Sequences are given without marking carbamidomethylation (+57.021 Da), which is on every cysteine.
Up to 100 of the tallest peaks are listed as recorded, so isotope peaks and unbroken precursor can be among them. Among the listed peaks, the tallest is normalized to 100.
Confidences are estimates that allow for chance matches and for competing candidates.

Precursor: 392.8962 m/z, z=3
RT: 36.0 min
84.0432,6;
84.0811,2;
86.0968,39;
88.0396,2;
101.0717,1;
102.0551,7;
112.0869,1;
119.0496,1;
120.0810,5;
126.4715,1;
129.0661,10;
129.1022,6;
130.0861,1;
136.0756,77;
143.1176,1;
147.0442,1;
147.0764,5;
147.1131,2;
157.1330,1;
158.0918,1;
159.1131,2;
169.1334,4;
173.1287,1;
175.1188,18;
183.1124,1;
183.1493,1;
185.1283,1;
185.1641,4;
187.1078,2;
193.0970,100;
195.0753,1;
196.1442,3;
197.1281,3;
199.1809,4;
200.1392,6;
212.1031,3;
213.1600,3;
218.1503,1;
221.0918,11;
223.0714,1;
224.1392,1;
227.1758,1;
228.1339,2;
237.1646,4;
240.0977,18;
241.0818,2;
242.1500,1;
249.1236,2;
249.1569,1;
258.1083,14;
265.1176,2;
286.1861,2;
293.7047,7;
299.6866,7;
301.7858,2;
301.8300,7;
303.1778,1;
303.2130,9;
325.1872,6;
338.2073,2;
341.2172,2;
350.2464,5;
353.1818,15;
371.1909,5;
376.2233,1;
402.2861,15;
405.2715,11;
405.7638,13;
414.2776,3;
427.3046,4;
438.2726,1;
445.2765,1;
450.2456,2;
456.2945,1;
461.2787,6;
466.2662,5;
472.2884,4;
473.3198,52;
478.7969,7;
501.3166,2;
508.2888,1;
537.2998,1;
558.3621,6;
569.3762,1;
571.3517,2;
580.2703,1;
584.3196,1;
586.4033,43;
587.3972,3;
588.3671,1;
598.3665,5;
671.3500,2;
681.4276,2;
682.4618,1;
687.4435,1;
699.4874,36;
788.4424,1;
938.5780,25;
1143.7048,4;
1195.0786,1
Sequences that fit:
1. GYEQLLAVKR: 99%
PTMs: none
Formula: C53H89N15O15
Calculated monoisotopic mass: 1175.6663 Da
Mass error: +0.4 ppm
Share of listed intensity explained: 76%
Bonds covered: 8 of 9
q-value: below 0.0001
From protein: Berberine/berberine-like domain-containing protein (SMACR_03856, A0A8S9A0K2)
Observed mass: 1175.667 Da
Order taken from the database: G1-Y2
Fragment matches: 175.1188 (y1 +R), 303.2130 (y2 +K), 402.2861 (y3 +V), 473.3198 (y4 +A), 237.1646 (y4(2+)), 586.4033 (y5 +L), 293.7047 (y5(2+)), 699.4874 (y6 +L), 350.2464 (y6(2+)), 414.2776 (y7(2+) +Q), 478.7969 (y8(2+) +E), 221.0918 (b2 +GY), 158.0918 (y1-NH3), 286.1861 (y2-NH3), 456.2945 (y4-NH3), 569.3762 (y5-NH3), 682.4618 (y6-NH3), 405.7638 (y7-NH3(2+)), 938.5780 (y8-H2O), 193.0970 (a2), 157.1330 (LA-CO internal), 185.1283 (LA internal), 199.1809 (LL-CO internal), 227.1758 (LL internal), 240.0977 (EQ-H2O internal), 242.1500 (QL internal), 258.1083 (EQ internal), 353.1818 (EQL-H2O internal), 371.1909 (EQL internal), 84.0432 (imm E-H2O), 84.0811 (imm K-NH3), 86.0968 (imm L/I), 101.0717 (imm Q), 102.0551 (imm E), 112.0869 (imm R-NH3), 136.0756 (imm Y)

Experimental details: Sample from Sordaria macrospora. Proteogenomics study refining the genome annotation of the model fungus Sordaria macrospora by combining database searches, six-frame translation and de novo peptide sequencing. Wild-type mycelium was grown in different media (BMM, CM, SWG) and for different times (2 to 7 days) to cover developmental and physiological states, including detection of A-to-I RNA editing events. Sample conditions: strain: R19027 (wild type); genotype: wild type; genome: PRJNA391581; material: mycelium; time: 7 days; medium: BMM liquid medium; method: trypsin digestion, pH 8. The protein sample was treated with trypsin for digestion.